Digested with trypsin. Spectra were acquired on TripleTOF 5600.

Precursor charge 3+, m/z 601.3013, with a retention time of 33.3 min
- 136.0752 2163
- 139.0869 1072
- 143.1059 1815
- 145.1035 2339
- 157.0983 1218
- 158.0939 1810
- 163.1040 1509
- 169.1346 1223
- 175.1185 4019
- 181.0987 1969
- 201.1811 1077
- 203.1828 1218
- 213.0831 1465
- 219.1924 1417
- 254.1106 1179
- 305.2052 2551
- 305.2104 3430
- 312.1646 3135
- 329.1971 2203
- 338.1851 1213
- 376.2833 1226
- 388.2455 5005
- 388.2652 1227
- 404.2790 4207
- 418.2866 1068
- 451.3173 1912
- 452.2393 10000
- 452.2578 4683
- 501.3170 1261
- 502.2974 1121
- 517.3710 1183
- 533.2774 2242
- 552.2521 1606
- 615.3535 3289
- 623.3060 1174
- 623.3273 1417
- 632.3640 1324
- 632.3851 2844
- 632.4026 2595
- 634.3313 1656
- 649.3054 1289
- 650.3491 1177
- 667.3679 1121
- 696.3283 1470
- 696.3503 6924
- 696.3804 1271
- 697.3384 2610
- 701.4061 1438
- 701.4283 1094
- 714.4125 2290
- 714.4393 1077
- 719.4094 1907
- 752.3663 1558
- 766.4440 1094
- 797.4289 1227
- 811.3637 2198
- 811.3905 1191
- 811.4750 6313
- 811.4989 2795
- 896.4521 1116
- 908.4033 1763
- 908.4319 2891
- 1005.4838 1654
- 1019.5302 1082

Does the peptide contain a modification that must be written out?
Yes, an iTRAQ 8-plex tag on the N-terminus and oxidation on M1.

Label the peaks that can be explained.
- 175.12: y1
- 329.20: y3
- 533.28: y5
- 696.35: y6
- 811.36: y7
- 908.43: y8
- 1005.48: y9
- 452.24: b1
- 650.35: b3
- 797.43: b4
- 158.09: y1-17
- 312.16: y3-17
- 136.08: Imm-Y

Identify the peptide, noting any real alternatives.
{"[iTRAQ8plex]-M[Oxidation]PTFPPDYGFPGR": "99%"}

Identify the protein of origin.
NADH dehydrogenase [ubiquinone] 1 beta subcomplex subunit 7 (NDUFB7, A0ABI8AS26), residues 22 to 34.

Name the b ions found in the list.
b1, b3 and b4.